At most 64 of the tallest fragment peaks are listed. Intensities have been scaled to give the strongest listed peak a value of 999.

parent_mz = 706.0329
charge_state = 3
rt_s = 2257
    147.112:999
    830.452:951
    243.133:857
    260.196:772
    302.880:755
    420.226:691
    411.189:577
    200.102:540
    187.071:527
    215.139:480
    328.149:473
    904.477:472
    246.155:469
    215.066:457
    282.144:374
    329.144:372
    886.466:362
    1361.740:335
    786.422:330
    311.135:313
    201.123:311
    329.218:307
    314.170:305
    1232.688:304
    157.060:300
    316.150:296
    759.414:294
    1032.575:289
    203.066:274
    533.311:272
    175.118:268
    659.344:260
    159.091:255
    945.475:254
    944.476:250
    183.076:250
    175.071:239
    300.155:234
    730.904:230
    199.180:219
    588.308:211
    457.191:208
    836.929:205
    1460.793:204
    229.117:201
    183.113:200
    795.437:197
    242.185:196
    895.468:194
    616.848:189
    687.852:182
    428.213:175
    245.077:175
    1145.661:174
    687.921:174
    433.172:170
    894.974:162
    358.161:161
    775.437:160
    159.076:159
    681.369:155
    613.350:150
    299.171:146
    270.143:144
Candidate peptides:
* [Formyl]-ADLEAQVESLKEELLC[Carbamidomethyl]LK - probable
Elemental formula: C91H154N22O33S; Precursor mass error: -0.0 ppm; Measured neutral mass: 2115.077 Da; Order not shown by the fragments: A1-D2, A5-Q6, E13-L14
Identified fragments:
mz,ion
147.11,y1
183.11,internal SL-H2O
187.07,a2
200.10,internal AQ
201.12,internal SL
215.07,b2
215.14,internal LE-CO
229.12,internal DL
242.19,y2-H2O
243.13,internal LE
260.20,y2
299.17,internal AQV
300.16,a3
311.14,internal EAQ-H2O
314.17,internal LEA
316.15,internal VES
328.15,b3
329.14,internal EAQ
329.22,internal SLK
358.16,internal DLE
420.23,y3
428.21,internal EAQV
457.19,b4
533.31,y4
616.85,y10²⁺
681.37,y11²⁺
730.90,y12²⁺
775.44,y6
786.42,y13-NH3²⁺
830.45,y14²⁺
886.47,y7-H2O
894.97,y15²⁺
895.47,y15²⁺ iso1
904.48,y7
1032.58,y8
1145.66,y9
1232.69,y10
1361.74,y11
1460.79,y12

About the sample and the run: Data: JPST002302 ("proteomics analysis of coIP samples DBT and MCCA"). The sample analysed here came from Mus musculus. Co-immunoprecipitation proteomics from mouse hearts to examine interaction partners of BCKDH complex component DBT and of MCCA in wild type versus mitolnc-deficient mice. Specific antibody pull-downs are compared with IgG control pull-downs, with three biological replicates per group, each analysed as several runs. Recorded for this sample: treatment: anti-MCCA antibody pull-down. Proteolysis: trypsin. The fragmentation method was HCD, and the measurements were made on Q Exactive.